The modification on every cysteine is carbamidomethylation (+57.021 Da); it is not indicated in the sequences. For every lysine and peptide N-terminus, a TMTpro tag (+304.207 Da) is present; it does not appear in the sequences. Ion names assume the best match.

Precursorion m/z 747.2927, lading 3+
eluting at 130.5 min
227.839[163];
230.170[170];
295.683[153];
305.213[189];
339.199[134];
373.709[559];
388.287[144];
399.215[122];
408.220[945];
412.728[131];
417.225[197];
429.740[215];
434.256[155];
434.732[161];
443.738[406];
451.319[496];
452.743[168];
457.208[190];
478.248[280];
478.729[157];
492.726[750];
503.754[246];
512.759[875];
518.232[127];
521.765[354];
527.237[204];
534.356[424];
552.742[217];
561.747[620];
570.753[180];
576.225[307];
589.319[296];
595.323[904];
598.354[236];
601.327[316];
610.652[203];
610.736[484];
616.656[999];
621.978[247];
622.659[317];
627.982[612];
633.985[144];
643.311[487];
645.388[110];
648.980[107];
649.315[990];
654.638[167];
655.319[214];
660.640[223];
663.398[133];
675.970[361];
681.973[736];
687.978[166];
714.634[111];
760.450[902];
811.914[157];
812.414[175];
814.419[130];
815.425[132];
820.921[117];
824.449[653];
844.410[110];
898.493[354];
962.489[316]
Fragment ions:
451.319  y1
598.354  y2
824.449  y4
412.728  y4²⁺
434.256  b1
295.683  b2²⁺
339.199  b3²⁺
534.356  y2-CH4SO
663.398  y3-CH4SO
760.450  y4-CH4SO
373.709  b4-H3PO4²⁺
457.208  b5-H3PO4²⁺
492.726  b6-H3PO4²⁺
576.225  b7-H3PO4²⁺
714.634  parent-H3PO4³⁺
305.213  whole tag
Possible peptides:
1. ERSS(ph)S(ph)AS(ph)S(ph)PEM(ox)K (fairly confident)
2. ERS(ph)SS(ph)AS(ph)S(ph)PEM(ox)K (doubtful)
Modified residues: phosphorylation on S4, phosphorylation on S5, phosphorylation on S7, phosphorylation on S8 and oxidation on M11; Theoretical neutral mass: 2238.8569 Da; Explained intensity: 26%; Bond coverage: 6 of 11; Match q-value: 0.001; Source protein: Serine/arginine repetitive matrix protein 2 (SRRM2, Q9UQ35); Position in protein: 1417-1428; Protein's organism: Homo sapiens; Observed mass: 2238.856 Da; Order not fixed by the main ion series: S4-S8, P9-E10

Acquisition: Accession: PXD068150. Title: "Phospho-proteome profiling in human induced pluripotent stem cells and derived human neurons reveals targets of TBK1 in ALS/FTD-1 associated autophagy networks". organism=Homo sapiens. Recorded for this sample: method: TMTpro 18-plex, Orbitrap HCD MS2. Cleavage enzyme: trypsin. How were the ions fragmented? By HCD.